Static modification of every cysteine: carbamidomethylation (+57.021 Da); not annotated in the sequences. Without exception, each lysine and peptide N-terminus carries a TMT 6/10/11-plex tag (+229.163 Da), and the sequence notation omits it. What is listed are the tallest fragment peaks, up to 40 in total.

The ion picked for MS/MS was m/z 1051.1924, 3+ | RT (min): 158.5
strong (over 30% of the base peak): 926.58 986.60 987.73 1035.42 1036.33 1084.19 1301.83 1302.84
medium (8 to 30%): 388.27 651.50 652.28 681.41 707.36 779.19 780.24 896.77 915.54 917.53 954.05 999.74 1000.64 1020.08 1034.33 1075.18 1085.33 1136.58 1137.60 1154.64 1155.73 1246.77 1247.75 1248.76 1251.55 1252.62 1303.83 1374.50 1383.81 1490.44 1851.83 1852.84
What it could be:
* ALGPLFSAPAFPCGGDIDTPCATAFNVR	0.90
Modified residues: only the fixed ones; Molecular formula: C138[13C]4H216N35[15N]O41S2; Calculated monoisotopic mass: 3150.5470 Da; Matched intensity: 46%; Bond coverage: 10 of 27; From protein: Penicillin amidase (PAPYR_11110, A0ABQ8U8P4); Protein's organism: Paratrimastix pyriformis; Residues the ladder does not order: A1-L5, F6-S7, P9-A10, P12-I17, P20-A22, T23-F25, N26-R28
Assignments: {"388.27": "y3", "651.50": "b11++", "681.41": "b5", "707.36": "y6", "915.54": "b7", "986.60": "b8", "987.73": "b8 isotope", "999.74": "y18++ or b18-H2O++", "1035.42": "y9", "1136.58": "y10", "1137.60": "y10 isotope", "1154.64": "b10", "1155.73": "b10 isotope", "1251.55": "y11", "1252.62": "y11 isotope", "1301.83": "b11", "1302.84": "b11 isotope"}

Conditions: Sample source (organism): Paratrimastix pyriformis. Experimental condition: material: cells; tmt channels: differential centrifugation subcellular fractions (LOPIT). The sample was digested using trypsin. Instrument: Orbitrap Fusion (fragmentation by CID). Expect fragment mass errors of up to 0.5 m/z.